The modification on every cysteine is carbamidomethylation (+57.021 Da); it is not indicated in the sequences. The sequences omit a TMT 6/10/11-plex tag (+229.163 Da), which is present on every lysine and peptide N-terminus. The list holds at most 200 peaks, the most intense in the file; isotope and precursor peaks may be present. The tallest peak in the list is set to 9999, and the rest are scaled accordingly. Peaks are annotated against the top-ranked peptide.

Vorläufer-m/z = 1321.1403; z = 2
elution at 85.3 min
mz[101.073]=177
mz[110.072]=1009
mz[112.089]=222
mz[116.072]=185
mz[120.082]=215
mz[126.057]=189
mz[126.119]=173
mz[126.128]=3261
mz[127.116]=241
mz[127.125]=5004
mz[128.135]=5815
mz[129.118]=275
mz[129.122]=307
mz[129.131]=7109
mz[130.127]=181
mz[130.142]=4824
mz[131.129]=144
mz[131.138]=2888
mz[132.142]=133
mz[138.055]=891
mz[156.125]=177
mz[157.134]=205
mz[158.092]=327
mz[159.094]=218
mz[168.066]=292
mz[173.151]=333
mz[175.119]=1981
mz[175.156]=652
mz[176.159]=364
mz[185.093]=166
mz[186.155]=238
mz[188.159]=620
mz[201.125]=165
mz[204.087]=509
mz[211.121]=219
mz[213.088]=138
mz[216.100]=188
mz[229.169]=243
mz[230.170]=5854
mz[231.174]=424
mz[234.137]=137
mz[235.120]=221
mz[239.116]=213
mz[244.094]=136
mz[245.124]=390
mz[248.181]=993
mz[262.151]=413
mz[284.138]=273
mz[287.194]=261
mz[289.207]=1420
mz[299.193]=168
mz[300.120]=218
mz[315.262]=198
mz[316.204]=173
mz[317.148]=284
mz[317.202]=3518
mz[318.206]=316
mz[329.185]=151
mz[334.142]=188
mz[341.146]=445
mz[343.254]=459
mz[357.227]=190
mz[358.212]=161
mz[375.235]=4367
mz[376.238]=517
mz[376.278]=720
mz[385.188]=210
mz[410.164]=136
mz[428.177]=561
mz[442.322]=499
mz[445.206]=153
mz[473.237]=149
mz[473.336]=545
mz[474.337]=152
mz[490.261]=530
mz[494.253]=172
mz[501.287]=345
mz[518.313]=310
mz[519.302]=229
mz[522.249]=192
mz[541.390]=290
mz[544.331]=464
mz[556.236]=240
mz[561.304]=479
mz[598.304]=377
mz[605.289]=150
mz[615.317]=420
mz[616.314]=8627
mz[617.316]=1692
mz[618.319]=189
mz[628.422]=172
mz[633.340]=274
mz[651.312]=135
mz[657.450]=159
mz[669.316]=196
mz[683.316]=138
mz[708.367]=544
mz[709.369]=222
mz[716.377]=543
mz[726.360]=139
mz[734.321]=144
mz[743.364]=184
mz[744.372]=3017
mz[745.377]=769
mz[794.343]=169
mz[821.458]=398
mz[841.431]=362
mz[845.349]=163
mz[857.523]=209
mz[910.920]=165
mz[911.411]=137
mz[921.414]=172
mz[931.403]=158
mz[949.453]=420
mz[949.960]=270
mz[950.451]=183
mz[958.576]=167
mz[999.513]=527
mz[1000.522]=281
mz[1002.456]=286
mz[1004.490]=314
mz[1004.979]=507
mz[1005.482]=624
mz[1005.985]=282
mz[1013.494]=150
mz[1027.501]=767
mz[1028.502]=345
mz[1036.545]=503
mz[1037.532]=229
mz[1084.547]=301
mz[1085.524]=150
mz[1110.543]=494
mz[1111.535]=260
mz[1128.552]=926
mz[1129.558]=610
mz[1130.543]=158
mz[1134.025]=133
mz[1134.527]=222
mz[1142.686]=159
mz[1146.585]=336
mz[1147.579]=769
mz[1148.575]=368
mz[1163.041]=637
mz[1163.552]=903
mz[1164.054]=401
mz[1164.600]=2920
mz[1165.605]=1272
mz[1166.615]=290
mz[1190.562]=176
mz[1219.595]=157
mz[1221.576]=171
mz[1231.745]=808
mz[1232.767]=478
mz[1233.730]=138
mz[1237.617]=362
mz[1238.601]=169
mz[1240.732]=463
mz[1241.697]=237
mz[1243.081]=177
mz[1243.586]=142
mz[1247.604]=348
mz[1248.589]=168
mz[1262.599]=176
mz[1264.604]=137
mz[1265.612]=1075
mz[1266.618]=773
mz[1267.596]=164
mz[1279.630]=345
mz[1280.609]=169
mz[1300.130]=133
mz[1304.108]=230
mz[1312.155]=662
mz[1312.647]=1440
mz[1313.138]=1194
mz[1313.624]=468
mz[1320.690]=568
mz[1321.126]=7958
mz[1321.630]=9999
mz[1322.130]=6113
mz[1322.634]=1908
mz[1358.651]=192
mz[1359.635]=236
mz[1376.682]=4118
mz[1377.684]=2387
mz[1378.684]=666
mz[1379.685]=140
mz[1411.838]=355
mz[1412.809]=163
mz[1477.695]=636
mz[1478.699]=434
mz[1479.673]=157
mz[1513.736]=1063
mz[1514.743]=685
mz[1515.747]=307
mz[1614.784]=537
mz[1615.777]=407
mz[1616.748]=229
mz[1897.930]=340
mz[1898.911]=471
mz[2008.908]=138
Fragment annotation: H immonium 110.072, F immonium 120.082, tag reporter 126.119, tag reporter 126.128, tag reporter 127.125, tag reporter 128.135, tag reporter 129.131, tag reporter 130.142, tag reporter 131.138, tag reporter 13C 132.142, y1-17 158.092, W immonium 159.094, y1 175.119, internal-PS 185.093, internal-LS 201.125, internal-TH-28 211.121, internal-PD 213.088, internal-QS 216.100, intact tag 230.170, intact tag 13C 231.174, internal-HP 235.120, internal-TH 239.116, internal-DQ 244.094, y2-17 245.124, y2 262.151, internal-PW 284.138, a1 289.207, internal-PSD 300.120, b1 317.202, b1 13C 318.206, internal-SQL 329.185, internal-FAD 334.142, internal-DQP 341.146, y3-18 357.227, y3-17 358.212, y3 375.235, y3 13C 376.238, internal-PWT 385.188, internal-PSDQ 428.177, y4-17 473.237, y4 490.261, b3 501.287, internal-PWTH 522.249, internal-PDQSQ 556.236, y5 561.304, b4-18 598.304, b4 616.314, b4 13C 617.316, b4 13C2 618.319, internal-PDQSQL 669.316, y6 708.367, y6 13C 709.369, a5 716.377, b5-18 726.360, internal-PWTHPD 734.321, b5 744.372, b5 13C 745.377, y7 821.458, b6 841.431, b14^2 910.920, a7 999.513, a7 13C 1000.522, y17-18^2 1004.490, y17-17^2 1004.979, y17-17^2 13C 1005.482, y17-17^2 13C2 1005.985, y17^2 1013.494, b7 1027.501, b7 13C 1028.502, y9 1036.545, b8-18 1110.543, b8 1128.552, b8 13C 1129.558, b18^2 1134.025, b18^2 13C 1134.527, y10-18 1146.585, y10-17 1147.579, y10-17 13C 1148.575, y20^2 1163.041, y20^2 13C 1163.552, y20^2 13C2 1164.054, y10 1164.600, y10 13C 1165.605, y10 13C2 1166.615, b19^2 1190.562, a9 1237.617, b9-18 1247.604, b9-17 1248.589, y11-17 1262.599, b9 1265.612, b9 13C 1266.618, y11 1279.630, y12 1376.682, y12 13C 1377.684, y12 13C2 1378.684, y12 13C3 1379.685, b11 1477.695, b11 13C 1478.699, y13 1513.736, y13 13C 1514.743, y13 13C2 1515.747, y14 1614.784, y14 13C 1615.777, y16 1897.930
Match: SPSDQPWTHPDQSQLFADLSR, probability 0.99
Molecular formula: C113[13C]4H174N31[15N]O38
Theoretical neutral mass: 2640.2771 Da
Share of listed intensity explained: 66%
Order taken from the database: P2-S3, S13-Q14

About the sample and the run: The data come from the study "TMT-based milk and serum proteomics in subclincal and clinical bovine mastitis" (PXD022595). Sample origin: Bos taurus. Sample conditions: material: serum. Cleaved with trypsin. Mass spectrometer used: Q Exactive.